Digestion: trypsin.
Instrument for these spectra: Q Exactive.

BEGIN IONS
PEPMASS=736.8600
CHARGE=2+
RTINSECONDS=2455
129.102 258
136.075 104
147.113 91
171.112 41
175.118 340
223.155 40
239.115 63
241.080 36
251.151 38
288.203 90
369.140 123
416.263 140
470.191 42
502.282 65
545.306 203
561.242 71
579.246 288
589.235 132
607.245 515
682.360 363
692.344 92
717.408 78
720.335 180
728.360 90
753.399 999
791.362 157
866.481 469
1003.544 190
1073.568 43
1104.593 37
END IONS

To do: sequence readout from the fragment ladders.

The precursor m/z of 736.8600 at charge 2+ translates to a neutral mass of 1471.705 Da.

The y ladder begins at 19.018 (water plus a proton) and is read from the C-terminus:
y1 175.118: +156.100 = R
y2 288.203: +113.085 = L/I
y3 416.263: +128.060 = Q
y4 545.306: +129.043 = E
y5 682.360: +137.054 = H
y6 753.399: +71.039 = A
y7 866.481: +113.082 = L/I
y8 1003.544: +137.063 = H
y9 1104.593: +101.049 = T
Subtracting the last y ion from MH+: 368.12 = unidentified residues

b-ion series, N-terminus onward, starting at 1.007 (a proton):
b? 241.080: +240.073 = unidentified residues
b? 369.140: +128.060 = Q
b? 470.191: +101.051 = T
b? 607.245: +137.054 = H
b? 720.335: +113.090 = L/I
b? 791.362: +71.027 = A

From these steps alone: <240.073>QTHLAHEQLR. L stands for leucine or isoleucine, which have the same mass.

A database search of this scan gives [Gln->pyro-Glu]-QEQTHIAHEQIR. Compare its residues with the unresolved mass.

[Gln->pyro-Glu]-QE weighs 240.075, for the gap of 240.073.
The peptide's calculated mass is 1471.717 Da.

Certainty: 0.99
Assigned peaks: 753.399 y6+, 607.245 b5+, 866.481 y7+, 682.360 y5+, 175.118 y1+, 545.306 y4+, 1003.544 y8+, 720.335 b6+, 791.362 b7+, 416.263 y3+, 589.235 b5-H2O+, 369.140 b3+, 288.203 y2+, 728.360 parent-NH3++, 502.282 y8++, 239.115 internal TH, 470.191 b4+, 223.155 internal HI-CO, 251.151 internal HI, 1104.593 y9+, 241.080 b2+